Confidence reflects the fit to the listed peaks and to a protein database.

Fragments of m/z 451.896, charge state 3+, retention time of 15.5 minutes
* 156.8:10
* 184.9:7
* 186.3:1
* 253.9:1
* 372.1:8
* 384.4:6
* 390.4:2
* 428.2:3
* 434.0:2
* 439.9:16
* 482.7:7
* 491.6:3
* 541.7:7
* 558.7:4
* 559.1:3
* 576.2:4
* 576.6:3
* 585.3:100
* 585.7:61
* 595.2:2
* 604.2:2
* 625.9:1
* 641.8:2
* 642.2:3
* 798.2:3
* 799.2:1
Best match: ALSTQHNDDPKK
Certainty: secure
Lower-ranked matches: none close
Molecular formula: C56H92N18O21
Monoisotopic mass: 1352.6684 Da
Matched intensity: 49%
Bonds covered: 4 of 11
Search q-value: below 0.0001
Protein match: 3-oxoacyl-[acyl-carrier-protein] synthase 2 (fabF, A0A6P0BF70)
Observed mass: 1352.666 Da
Annotation: 372.1 (y3+ +PKK), 541.7 (y9++), 585.3 (y10++ +S), 642.2 (y11++ +L), 156.8 (a2+)

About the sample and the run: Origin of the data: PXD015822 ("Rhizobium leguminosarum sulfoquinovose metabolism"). Sample: Rhizobium cf. leguminosarum. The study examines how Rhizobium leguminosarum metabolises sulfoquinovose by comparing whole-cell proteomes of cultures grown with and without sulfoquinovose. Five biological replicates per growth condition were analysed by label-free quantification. Sample details: material: whole cell lysate; treatment: sulfoquinovose. Proteins were subjected to digestion with trypsin. Which instrument and fragmentation? LTQ Orbitrap Elite and CID. The fragment scans are low resolution (about ±0.5 m/z).